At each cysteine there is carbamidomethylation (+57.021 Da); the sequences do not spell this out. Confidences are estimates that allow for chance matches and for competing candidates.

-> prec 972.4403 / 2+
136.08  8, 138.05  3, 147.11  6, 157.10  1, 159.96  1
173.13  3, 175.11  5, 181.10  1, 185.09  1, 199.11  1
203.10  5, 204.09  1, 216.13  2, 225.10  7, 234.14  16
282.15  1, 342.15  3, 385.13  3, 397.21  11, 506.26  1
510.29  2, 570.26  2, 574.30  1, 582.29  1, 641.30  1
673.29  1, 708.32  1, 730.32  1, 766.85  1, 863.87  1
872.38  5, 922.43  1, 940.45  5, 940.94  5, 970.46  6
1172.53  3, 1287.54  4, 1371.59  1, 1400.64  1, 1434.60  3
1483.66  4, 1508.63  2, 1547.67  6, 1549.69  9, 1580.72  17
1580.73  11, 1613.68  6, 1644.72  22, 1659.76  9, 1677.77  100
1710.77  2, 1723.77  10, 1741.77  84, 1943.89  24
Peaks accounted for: {"immonium Y": 136.08, "y1": 147.11, "a2": 175.11, "internal TP-H2O": 181.10, "b2-H2O": 185.09, "internal TP": 199.11, "b2": 203.10, "y2-H2O": 216.13, "y2": 234.14, "b3-H2O": 282.15, "internal PPM[Oxidation]": 342.15, "b4": 397.21, "y4": 510.29, "internal PPM[Oxidation]LD": 570.26, "y10": 1172.53, "y12": 1400.64, "b13": 1434.60, "b14": 1547.67, "y14-CH4SO": 1580.73, "y14": 1644.72, "y15-CH4SO": 1677.77, "y15-H2O": 1723.77, "y15": 1741.77}
Best candidate: TTPPM[Oxidation]LDSDGSFFLYSK and a sodium ion in place of a proton (+21.982 Da), position not fixed by the fragments
Conf.: good, 85%
Neutral mass: 1942.866 Da

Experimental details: Sample source (organism): Homo sapiens. Sample details: material: cerebrospinal fluid. Digestion protease: trypsin. The mass spectrometer used for acquisition was Q Exactive. Where isotope peaks gave a fragment's charge, it was converted to its singly charged m/z.